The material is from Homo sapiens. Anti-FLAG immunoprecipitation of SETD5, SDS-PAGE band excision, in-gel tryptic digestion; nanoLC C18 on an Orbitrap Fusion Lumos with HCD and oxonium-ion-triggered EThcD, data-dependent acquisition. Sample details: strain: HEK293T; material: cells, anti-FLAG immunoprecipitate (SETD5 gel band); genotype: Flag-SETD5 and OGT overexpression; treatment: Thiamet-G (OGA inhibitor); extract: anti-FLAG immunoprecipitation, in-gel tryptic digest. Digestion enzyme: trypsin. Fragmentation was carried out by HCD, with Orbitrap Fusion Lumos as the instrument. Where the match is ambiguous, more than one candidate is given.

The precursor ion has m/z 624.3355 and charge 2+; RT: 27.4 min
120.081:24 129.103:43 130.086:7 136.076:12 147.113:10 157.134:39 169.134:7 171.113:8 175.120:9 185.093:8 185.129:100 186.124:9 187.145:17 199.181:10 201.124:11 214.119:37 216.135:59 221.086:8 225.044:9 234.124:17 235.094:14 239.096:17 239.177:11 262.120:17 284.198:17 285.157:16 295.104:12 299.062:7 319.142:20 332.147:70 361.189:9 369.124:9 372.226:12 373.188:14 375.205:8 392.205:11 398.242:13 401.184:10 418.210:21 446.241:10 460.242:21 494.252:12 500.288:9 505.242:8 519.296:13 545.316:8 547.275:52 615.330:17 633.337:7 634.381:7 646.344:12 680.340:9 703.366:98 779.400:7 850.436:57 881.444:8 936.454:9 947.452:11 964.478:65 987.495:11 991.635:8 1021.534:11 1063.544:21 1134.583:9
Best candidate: LAVNFGVSKPSE [0.99]
Elemental formula: C56H90N14O18
Monoisotopic mass: 1246.6558 Da
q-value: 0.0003
Source protein: 5'-3' exoribonuclease 1 (XRN1, Q8IZH2)
Precursor neutral mass: 1246.656 Da
Order not shown by the fragments: S11-E12
Labelled peaks: immonium F at 120.081; a2 at 157.134; AV internal at 171.113; PS internal at 185.093; b2 at 185.129; VN-CO internal at 186.124; VN internal at 214.119; SK internal at 216.135; NF-CO internal at 234.124; y2 at 235.094; NF internal at 262.120; b3 at 284.198; AVN internal at 285.157; NFG internal at 319.142; y3 at 332.147; VNF internal at 361.189; GVSK internal at 372.226; b4 at 398.242; VNFG internal at 418.210; y4 at 460.242; b5 at 545.316; y5 at 547.275; parent-H2O++ at 615.330; y6 at 646.344; y7 at 703.366; y8 at 850.436; y9-NH3 at 947.452; y9 at 964.478; y10 at 1063.544; y11 at 1134.583